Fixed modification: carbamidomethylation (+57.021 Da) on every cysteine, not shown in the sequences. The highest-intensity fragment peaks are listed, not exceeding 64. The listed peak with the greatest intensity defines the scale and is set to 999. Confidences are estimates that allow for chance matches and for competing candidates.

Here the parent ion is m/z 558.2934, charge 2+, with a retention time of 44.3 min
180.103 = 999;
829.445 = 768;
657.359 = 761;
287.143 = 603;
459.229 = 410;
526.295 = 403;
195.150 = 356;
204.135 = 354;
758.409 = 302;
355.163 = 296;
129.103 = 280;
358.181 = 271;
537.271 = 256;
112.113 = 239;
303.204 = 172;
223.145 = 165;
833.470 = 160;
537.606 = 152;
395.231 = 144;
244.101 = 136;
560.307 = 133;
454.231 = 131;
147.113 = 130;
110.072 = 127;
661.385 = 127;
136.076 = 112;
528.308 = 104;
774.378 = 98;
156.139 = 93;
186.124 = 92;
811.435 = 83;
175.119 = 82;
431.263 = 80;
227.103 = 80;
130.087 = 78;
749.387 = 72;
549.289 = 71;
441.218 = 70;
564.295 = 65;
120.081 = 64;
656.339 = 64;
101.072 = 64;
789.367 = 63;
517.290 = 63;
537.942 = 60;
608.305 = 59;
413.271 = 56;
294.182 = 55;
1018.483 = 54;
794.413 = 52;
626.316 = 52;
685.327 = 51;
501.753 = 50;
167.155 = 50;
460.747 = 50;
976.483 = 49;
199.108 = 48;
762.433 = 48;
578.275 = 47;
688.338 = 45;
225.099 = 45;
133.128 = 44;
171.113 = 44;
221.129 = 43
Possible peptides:
1) (ac)-IMATPEQVGK: 99%
Modified residues: acetylation on the N-terminus; Bonds covered: 8 of 9; Taxon: Homo sapiens; Residues the ladder does not order: I1-M2
Peak identities: 101.072 = immonium Q, 129.103 = y1-H2O, 130.087 = y1-NH3, 147.113 = y1, 171.113 = TP-CO internal, 186.124 = y2-H2O, 199.108 = TP internal, 204.135 = y2, 227.103 = PE internal, 287.143 = b2, 303.204 = y3, 355.163 = PEQ internal, 358.181 = b3, 431.263 = y4, 441.218 = b4-H2O, 454.231 = PEQV internal, 459.229 = b4, 549.289 = parent-H2O++, 560.307 = y5, 657.359 = y6, 685.327 = b6, 758.409 = y7, 811.435 = y8-H2O, 829.445 = y8

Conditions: The analysed material came from Homo sapiens. Recorded for this sample: strain: SH-SY5Y; material: cells; genotype: tetracycline-inducible TrkA expression, induced; treatment: NGF, unstimulated control (SILAC mix); method: Q Exactive, triple SILAC labelling; extract: TrkA interactome pull-down; silac time points: 0, 5, 10 min. Digestion protease: trypsin. Ion dissociation was performed by HCD.